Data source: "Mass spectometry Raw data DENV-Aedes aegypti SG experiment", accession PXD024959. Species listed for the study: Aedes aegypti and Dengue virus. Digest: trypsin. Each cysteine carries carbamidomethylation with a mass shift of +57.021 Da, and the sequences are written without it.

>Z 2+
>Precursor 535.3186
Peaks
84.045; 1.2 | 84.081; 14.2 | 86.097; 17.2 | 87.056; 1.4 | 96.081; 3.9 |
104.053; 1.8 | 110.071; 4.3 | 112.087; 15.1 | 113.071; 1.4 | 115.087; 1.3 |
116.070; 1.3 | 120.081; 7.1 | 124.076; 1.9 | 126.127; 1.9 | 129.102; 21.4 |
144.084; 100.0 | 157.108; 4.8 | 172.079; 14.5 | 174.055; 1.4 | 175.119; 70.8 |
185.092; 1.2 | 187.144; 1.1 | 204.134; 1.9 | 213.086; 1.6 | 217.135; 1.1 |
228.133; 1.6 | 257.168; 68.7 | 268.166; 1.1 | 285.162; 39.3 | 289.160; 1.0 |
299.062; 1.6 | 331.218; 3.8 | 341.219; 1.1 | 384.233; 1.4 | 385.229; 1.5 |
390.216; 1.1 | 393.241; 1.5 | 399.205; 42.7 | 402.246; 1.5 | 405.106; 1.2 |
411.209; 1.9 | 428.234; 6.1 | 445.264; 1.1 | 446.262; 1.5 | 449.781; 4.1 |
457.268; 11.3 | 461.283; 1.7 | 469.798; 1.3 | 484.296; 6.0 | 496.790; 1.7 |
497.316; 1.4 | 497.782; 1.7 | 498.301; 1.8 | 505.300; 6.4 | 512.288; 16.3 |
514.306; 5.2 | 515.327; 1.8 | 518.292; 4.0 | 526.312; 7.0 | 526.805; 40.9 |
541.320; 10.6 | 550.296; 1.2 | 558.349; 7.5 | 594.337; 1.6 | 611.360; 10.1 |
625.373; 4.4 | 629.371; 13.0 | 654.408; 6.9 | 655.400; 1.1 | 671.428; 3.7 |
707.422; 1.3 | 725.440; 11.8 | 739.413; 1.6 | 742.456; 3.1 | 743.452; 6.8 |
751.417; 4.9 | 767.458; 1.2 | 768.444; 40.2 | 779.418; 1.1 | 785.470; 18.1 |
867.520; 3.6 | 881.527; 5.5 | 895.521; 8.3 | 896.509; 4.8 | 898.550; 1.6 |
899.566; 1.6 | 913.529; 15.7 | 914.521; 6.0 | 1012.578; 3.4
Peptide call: RQLNLNRR
Certainty: 0.80
Other possibilities: RQNLLNRR, probability 0.15
Observed mass: 1068.623 Da
Annotated peaks, assuming the first:
ion	m/z
immonium Q-NH3	84.045
immonium L/I	86.097
immonium N	87.056
immonium R-NH3	112.087
y1-H2O	157.108
y1	175.119
int(LN)	228.133
a2	257.168
b2	285.162
y2	331.218
int(LNL)	341.219
int(LNR)	384.233
y6++	393.241
y3-NH3	428.234
y3	445.264
y7++	457.268
a4	484.296
b4	512.288
parent-H2O++	526.312
parent-NH3++	526.805
y4-NH3	541.320
y4	558.349
b5	625.373
b6	739.413
y6-NH3	768.444
y6	785.470
a7	867.520
b7	895.521
y7-NH3	896.509
y7	913.529